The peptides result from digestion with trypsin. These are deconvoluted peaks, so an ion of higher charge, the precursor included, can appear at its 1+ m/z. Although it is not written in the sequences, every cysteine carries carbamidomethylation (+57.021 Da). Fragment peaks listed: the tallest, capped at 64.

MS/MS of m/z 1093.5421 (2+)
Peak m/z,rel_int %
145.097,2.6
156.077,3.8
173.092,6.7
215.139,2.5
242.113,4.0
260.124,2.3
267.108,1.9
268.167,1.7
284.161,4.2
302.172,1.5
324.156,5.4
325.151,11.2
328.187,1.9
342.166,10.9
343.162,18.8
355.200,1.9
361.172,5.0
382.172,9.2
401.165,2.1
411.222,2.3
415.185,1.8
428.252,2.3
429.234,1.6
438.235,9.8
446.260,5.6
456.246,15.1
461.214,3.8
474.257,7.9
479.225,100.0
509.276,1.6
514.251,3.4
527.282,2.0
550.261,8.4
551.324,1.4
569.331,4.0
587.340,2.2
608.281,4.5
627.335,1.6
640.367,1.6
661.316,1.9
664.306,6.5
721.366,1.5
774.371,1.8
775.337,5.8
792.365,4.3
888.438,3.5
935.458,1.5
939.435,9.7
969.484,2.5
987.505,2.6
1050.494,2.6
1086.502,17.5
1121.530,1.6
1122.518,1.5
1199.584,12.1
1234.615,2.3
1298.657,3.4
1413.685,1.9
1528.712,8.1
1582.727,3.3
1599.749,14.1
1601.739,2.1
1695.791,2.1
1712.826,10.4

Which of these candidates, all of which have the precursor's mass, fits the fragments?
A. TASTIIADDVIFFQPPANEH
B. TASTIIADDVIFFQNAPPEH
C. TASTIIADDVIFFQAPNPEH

B
Looking at matched b and y ions, we get 18 for A, 21 for B and 19 for C.

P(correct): 0.99
Assigned peaks: 145.097 (a2); 156.077 (y1); 173.092 (b2); 215.139 (int TI); 242.113 (b3-H2O); 260.124 (b3); 267.108 (y2-H2O); 284.161 (int STI-H2O); 302.172 (int STI); 324.156 (int PPE); 328.187 (int DVI); 343.162 (b4-H2O); 361.172 (b4); 382.172 (y3); 401.165 (int ADDV); 415.185 (int IADD); 446.260 (a5); 456.246 (b5-H2O); 461.214 (y4-H2O); 474.257 (b5); 479.225 (y4); 550.261 (y5); 569.331 (b6-H2O); 587.340 (b6); 640.367 (b7-H2O); 664.306 (y6); 775.337 (y7-NH3); 792.365 (y7); 888.438 (b9); 939.435 (y8); 969.484 (b10-H2O); 987.505 (b10); 1086.502 (y9); 1199.584 (y10); 1298.657 (y11); 1413.685 (y12); 1528.712 (y13); 1582.727 (y14-NH3); 1599.749 (y14); 1695.791 (y15-NH3); 1712.826 (y15)